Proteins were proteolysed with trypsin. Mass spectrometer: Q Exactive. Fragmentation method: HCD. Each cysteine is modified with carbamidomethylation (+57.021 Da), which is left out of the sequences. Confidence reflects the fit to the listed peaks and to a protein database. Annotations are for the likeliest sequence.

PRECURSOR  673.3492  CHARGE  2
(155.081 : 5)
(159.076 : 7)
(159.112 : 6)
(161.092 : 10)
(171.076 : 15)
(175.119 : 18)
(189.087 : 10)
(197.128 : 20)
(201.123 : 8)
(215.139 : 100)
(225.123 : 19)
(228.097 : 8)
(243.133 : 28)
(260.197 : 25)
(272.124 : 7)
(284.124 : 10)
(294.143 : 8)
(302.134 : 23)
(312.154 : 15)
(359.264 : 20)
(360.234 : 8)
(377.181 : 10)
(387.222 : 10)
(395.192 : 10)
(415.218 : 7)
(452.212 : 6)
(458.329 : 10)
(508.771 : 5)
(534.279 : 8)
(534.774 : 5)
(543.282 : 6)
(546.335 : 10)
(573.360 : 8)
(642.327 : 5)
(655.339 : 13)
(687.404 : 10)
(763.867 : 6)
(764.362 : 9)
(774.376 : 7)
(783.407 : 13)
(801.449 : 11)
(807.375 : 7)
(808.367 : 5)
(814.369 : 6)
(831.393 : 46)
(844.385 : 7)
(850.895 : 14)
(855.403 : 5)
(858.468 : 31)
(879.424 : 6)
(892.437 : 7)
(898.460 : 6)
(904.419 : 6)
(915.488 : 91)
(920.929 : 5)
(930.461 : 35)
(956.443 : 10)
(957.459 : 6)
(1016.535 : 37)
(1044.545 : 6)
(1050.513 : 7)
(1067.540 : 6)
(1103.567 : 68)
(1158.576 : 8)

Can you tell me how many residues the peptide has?
Residue count: 13.

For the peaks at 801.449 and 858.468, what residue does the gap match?
The gap is 57.019, which matches glycine (G), residue mass 57.021.

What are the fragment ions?
m/z 260.197: y2 +LK
m/z 359.264: y3 +V
m/z 458.329: y4 +V
m/z 573.360: y5 +D
m/z 687.404: y6 +N
m/z 801.449: y7 +N
m/z 858.468: y8 +G
m/z 915.488: y9 +G
m/z 1016.535: y10 +T
m/z 508.771: y10^2
m/z 1103.567: y11 +S
m/z 243.133: b2 +EL
m/z 898.460: y9-17
m/z 543.282: y11-18^2
m/z 225.123: b2-18
m/z 312.154: b3-18
m/z 215.139: a2
m/z 159.076: int. TG
m/z 161.092: int. ST-28
m/z 171.076: int. ST-18
m/z 189.087: int. ST
m/z 201.123: int. LS

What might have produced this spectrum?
{"ELSTGGNNDVVLK": "99%"}

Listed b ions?
b2.

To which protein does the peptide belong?
Glucose-6-phosphate isomerase (LOC104220853, A0A1U7W784, Nicotiana sylvestris), residues 52 to 64.